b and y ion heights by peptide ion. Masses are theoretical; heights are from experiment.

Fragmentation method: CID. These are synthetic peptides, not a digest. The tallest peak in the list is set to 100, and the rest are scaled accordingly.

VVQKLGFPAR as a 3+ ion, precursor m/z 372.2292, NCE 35
172.108 5 y3++
175.119 1 y1
199.144 13 b2
228.152 1 b4++
245.642 1 y4++
246.156 1 y2
274.153 1 y5++
284.694 1 b5++
313.205 1 b6++
327.203 1 b3
330.695 1 y6++
343.209 10 y3
386.739 2 b7++
394.742 3 y7++
435.266 1 b8++
455.298 1 b4
458.772 100 y8++
490.277 1 y4
508.306 25 y9++
547.299 2 y5
568.382 1 b5
625.403 1 b6
660.383 1 y6
772.472 1 b7
788.478 1 y7

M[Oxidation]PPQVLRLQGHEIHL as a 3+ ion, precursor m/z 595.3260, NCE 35
245.095 3 b2
256.147 1 y4++
269.161 6 y2
342.148 1 b3
353.188 1 y6++
382.245 6 y3
417.217 1 y7++
419.734 1 b7++
470.207 8 b4
476.276 5 b8++
511.287 3 y4
540.305 5 b9++
551.809 23 y9++
568.816 8 b10++
569.275 2 b5
608.352 6 y10++
637.345 2 b11++
648.346 2 y5
657.886 11 y11++
682.359 1 b6
701.867 17 b12++
705.368 9 y6
721.915 8 y12++
758.409 14 b13++
770.441 100 y13++
818.968 23 y14++
826.938 8 b14++
833.426 2 y7
838.460 1 b7
946.510 2 y8
951.544 1 b8
1079.603 1 b9
1102.612 1 y9
1136.625 1 b10
1215.696 1 y10
1273.683 1 b11
1314.764 1 y11
1402.726 1 b12

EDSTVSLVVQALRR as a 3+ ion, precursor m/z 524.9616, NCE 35
166.114 1 y2++
175.119 4 y1
222.656 1 y3++
245.077 3 b2
258.174 1 y4++
322.204 2 y5++
331.220 1 y2
332.109 1 b3
371.738 5 y6++
421.272 16 y7++
433.157 1 b4
477.814 14 y8++
515.341 21 y4
521.330 19 y9++
532.225 1 b5
570.864 100 y10++
619.257 1 b6
621.388 10 y11++
643.400 3 y5
664.904 27 y12++
732.341 1 b7
742.468 3 y6
841.537 1 y7
1058.536 1 b10

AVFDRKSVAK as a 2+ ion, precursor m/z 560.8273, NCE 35
171.113 14 b2
218.150 26 y2
295.158 1 b5++
317.218 6 y3
318.181 6 b3
344.727 19 y6++
359.206 1 b6++
402.722 23 b7++
404.250 27 y4
433.208 30 b4
452.256 14 b8++
475.775 98 y8++
487.775 30 b9++
525.309 19 y9++
532.345 16 y5
589.309 14 b5
688.446 72 y6
717.404 41 b6
803.473 9 y7
804.436 68 b7
903.505 71 b8
950.542 39 y8
974.542 100 b9
1049.610 1 y9

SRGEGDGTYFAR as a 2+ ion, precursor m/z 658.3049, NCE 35
244.140 4 b2
246.156 2 y2
301.162 1 b3
330.141 1 b7++
357.682 1 y6++
393.224 3 y3
415.196 1 y7++
430.204 12 b4
443.706 1 y8++
462.196 1 b9++
487.226 1 b5
535.731 1 b10++
556.288 3 y4
571.249 1 b11++
602.253 91 b6
614.789 2 y11++
714.357 100 y6
760.322 3 b8
829.384 3 y7
886.405 21 y8
923.385 10 b9
1015.448 3 y9
1070.454 6 b10
1072.469 20 y10
1141.491 10 b11

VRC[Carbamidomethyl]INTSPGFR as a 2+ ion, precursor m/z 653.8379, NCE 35
256.177 23 b2
282.150 5 y5++
322.171 4 b5++
322.187 4 y2
379.209 7 y3
416.207 27 b3
416.211 27 b7++
446.238 2 y8++
476.262 83 y4
493.248 9 b9++
526.253 11 y9++
529.292 13 b4
563.294 49 y5
604.304 18 y10++
643.334 23 b5
664.341 27 y6
744.382 19 b6
778.384 73 y7
831.414 100 b7
891.468 48 y8
928.467 2 b8
985.488 22 b9
1051.499 93 y9
1132.557 43 b10

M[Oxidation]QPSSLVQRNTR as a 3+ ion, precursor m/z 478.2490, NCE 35
175.119 1 y1
273.659 1 y4++
276.101 12 b2
276.167 12 y2
337.688 1 y5++
373.154 1 b3
387.222 1 y6++
390.210 1 y3
443.764 1 y7++
460.186 1 b4
487.281 1 y8++
522.269 1 b9++
530.797 2 y9++
547.218 1 b5
579.290 100 b10++
579.323 100 y10++
629.814 1 b11++
643.352 4 y11++
660.302 9 b6
759.371 1 b7
773.438 1 y6
886.522 1 y7
887.429 1 b8
973.554 1 y8
1043.530 1 b9
1157.573 1 b10
1157.639 1 y10

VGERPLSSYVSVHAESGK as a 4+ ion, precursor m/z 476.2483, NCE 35
146.087 1 y3++
147.113 1 y1
157.097 1 b2
204.134 1 y2
210.106 1 y6+++
221.624 1 b4++
243.129 1 y7+++
246.127 1 y5++
270.150 1 b5++
272.140 1 y8+++
286.140 1 b3
291.166 1 y3
305.163 1 y9+++
314.656 2 y6++
326.692 2 b6++
359.517 1 y10+++
364.190 1 y7++
370.208 2 b7++
388.528 2 y11+++
407.706 4 y8++
413.725 1 b8++
417.539 1 y12+++
420.209 1 y4
442.241 1 b4
457.241 13 y9++
471.249 1 b13+++
491.246 2 y5
495.256 2 b9++
537.942 1 b15+++
538.772 5 y10++
539.618 4 y15+++
544.790 1 b10++
582.632 35 y16+++
588.306 1 b11++
601.639 100 y17+++
625.804 6 y12++
628.305 3 y6
652.378 1 b6
682.346 1 y13++
706.370 1 b13++
727.373 1 y7
730.873 1 y14++
739.410 1 b7
806.410 1 b15++
814.405 2 y8
826.442 1 b8
873.444 1 y16++
878.437 1 b17++
901.955 1 y17++
913.474 1 y9
989.505 1 b9
1076.537 1 y10
1175.605 1 b11

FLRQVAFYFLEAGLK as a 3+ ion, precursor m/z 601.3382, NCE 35
209.134 1 b3++
259.153 2 y5++
260.197 6 y2
261.160 6 b2
273.163 2 b4++
315.695 2 y6++
317.218 10 y3
322.698 2 b5++
358.216 16 b6++
388.255 19 y4
389.229 22 y7++
431.750 14 b7++
470.761 44 y8++
513.282 63 b8++
517.298 51 y5
544.295 36 y9++
545.319 21 b4
579.813 28 y10++
586.816 78 b9++
629.348 5 y11++
630.382 90 y6
643.358 30 b10++
644.388 18 b5
707.880 20 b11++
715.425 37 b6
743.398 15 b12++
771.427 3 y13++
771.909 41 b13++
777.451 100 y7
827.969 5 y14++
828.451 30 b14++
862.493 34 b7
940.514 35 y8
1025.557 15 b8
1087.582 16 y9
1158.619 1 y10
1172.625 2 b9
1257.688 1 y11
1285.709 1 b10
1542.810 1 b13

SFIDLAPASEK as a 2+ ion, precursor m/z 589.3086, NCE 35
235.108 33 b2
276.155 1 y2
348.192 19 b3
358.203 1 y7++
363.187 5 y3
434.225 2 y4
463.219 24 b4
472.258 32 y9++
531.277 100 y5
545.793 1 y10++
576.303 57 b5
602.314 95 y6
647.340 61 b6
715.398 28 y7
744.393 1 b7
815.430 4 b8
830.425 81 y8
902.462 3 b9
943.509 71 y9
1031.504 2 b10
1090.578 1 y10

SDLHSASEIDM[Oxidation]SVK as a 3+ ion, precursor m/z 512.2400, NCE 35
147.113 4 y1
167.110 1 y3++
203.066 4 b2
227.108 1 b4++
246.181 2 y2
298.141 4 y5++
306.143 1 b6++
316.150 2 b3
333.213 5 y3
349.659 7 b7++
354.683 49 y6++
414.180 36 b8++
419.205 5 y7++
453.209 7 b4
462.721 17 y8++
470.722 38 b9++
480.249 20 y4
528.236 12 b10++
540.241 4 b5
541.755 2 y10++
595.276 100 y5
601.753 5 b11++
610.285 3 y11++
611.278 15 b6
645.269 9 b12++
666.827 28 y12++
694.804 56 b13++
698.310 10 b7
708.360 45 y6
724.340 5 y13++
827.353 45 b8
837.402 6 y7
924.434 2 y8
940.437 2 b9
1055.464 1 b10
1082.503 1 y10

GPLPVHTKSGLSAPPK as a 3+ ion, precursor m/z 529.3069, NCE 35
155.081 2 b2
171.113 1 y3++
244.166 1 y2
250.147 1 y5++
268.166 5 b3
301.176 1 b6++
306.689 1 y6++
335.200 1 y7++
341.218 3 y3
351.700 1 b7++
365.218 1 b4
378.716 1 y8++
412.255 1 y4
415.748 2 b8++
442.764 1 y9++
459.264 2 b9++
464.287 1 b5
493.287 2 y10++
499.287 3 y5
544.317 1 b11++
561.817 5 y11++
587.833 1 b12++
601.346 1 b6
611.351 2 y12++
612.372 1 y6
623.351 3 b13++
659.878 100 y13++
669.393 2 y7
671.878 1 b14++
702.393 1 b7
716.420 20 y14++
720.404 3 b15++
756.425 4 y8
764.946 1 y15++
830.488 1 b8
884.520 1 y9
917.520 1 b9
974.542 1 b10
985.568 1 y10
1122.627 1 y11
1174.658 1 b12
1221.695 1 y12
1245.695 1 b13
1439.801 1 b15

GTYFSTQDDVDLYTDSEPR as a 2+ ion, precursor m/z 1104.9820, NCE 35
322.140 1 b3
401.214 3 y3
469.208 4 b4
488.246 18 y4
548.251 1 y9++
556.240 2 b5
603.273 18 y5
655.299 1 y11++
657.288 4 b6
704.321 83 y6
785.346 6 b7
827.366 2 y14++
867.384 100 y7
870.882 3 y15++
900.373 6 b8
944.416 21 y16++
980.468 37 y8
1015.400 8 b9
1025.948 19 y17++
1076.471 1 y18++
1095.495 58 y9
1114.469 5 b10
1194.564 19 y10
1229.496 17 b11
1309.591 23 y11
1342.580 30 b12
1424.618 40 y12
1505.643 23 b13
1552.676 18 y13
1606.691 6 b14
1653.724 19 y14
1721.718 10 b15
1740.756 20 y15
1808.750 4 b16
1887.824 2 y16
1937.792 13 b17